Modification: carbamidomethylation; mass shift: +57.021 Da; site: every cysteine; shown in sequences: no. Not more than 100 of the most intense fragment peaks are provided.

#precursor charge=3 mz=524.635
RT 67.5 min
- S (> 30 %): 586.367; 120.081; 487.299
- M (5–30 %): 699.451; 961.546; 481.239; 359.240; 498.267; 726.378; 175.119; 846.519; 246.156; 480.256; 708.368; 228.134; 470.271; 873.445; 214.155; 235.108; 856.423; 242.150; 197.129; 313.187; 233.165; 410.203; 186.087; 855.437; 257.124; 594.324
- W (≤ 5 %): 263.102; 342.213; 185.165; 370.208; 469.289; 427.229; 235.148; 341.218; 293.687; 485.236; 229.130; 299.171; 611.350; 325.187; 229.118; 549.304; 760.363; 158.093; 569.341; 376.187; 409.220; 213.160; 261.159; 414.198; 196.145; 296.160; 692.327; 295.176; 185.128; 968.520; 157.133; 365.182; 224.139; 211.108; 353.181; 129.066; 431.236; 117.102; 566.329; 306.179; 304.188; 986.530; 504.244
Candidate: QIANAIDFIVQIAR
Assignment confidence: almost certain
Other contenders: none close
Mods: none; Chemical formula: C71H118N20O20; Theoretical neutral mass: 1570.8831 Da; Share of listed intensity explained: 93%; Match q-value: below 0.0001; Organism: Cupriavidus necator; Precursor neutral mass: 1570.883 Da; Order not fixed by the main ion series: Q1-I2
Identified fragments:
m/z 120.081: imm(F)
m/z 157.133: internal-IA-CO
m/z 158.093: y1-NH3
m/z 175.119: y1
m/z 185.128: internal-IA
m/z 185.165: internal-IV-CO
m/z 186.087: internal-AN
m/z 213.160: internal-IV
m/z 214.155: a2
m/z 224.139: b2-H2O
m/z 228.134: internal-VQ
m/z 229.118: internal-ID
m/z 229.130: y2-NH3
m/z 233.165: internal-FI-CO
m/z 235.108: internal-DF-CO
m/z 242.150: b2
m/z 246.156: y2
m/z 257.124: internal-ANA
m/z 261.159: internal-FI
m/z 263.102: internal-DF
m/z 293.687: y5 2+
m/z 295.176: b3-H2O
m/z 296.160: b3-NH3
m/z 299.171: internal-IAN
m/z 313.187: b3
m/z 341.218: internal-IVQ
m/z 342.213: y3-NH3
m/z 359.240: y3
m/z 370.208: internal-IANA
m/z 376.187: internal-IDF
m/z 409.220: b4-H2O
m/z 410.203: b4-NH3
m/z 414.198: internal-NAID
m/z 427.229: b4
m/z 469.289: y4-H2O
m/z 470.271: y4-NH3
m/z 480.256: b5-H2O
m/z 481.239: b5-NH3
m/z 487.299: y4
m/z 498.267: b5
m/z 569.341: y5-NH3
m/z 586.367: y5
m/z 594.324: b6-NH3
m/z 611.350: b6
m/z 699.451: y6
m/z 708.368: b7-H2O
m/z 726.378: b7
m/z 846.519: y7
m/z 855.437: b8-H2O
m/z 856.423: b8-NH3
m/z 873.445: b8
m/z 961.546: y8
m/z 968.520: b9-H2O
m/z 986.530: b9

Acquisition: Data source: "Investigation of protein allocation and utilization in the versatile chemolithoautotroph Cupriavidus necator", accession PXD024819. Source species: Cupriavidus necator H16. Sample conditions: strain: H16 (DSM 428); genome: GCA_000009285.2; material: whole cells; setting: chemostat steady state; medium: minimal medium, ammonium limitation (fructose carbon source); dilution rate: 0.20 per hour. Peptides were generated by digestion with trypsin. The peptide ions were fragmented by HCD; the mass spectrometer was Q Exactive HF.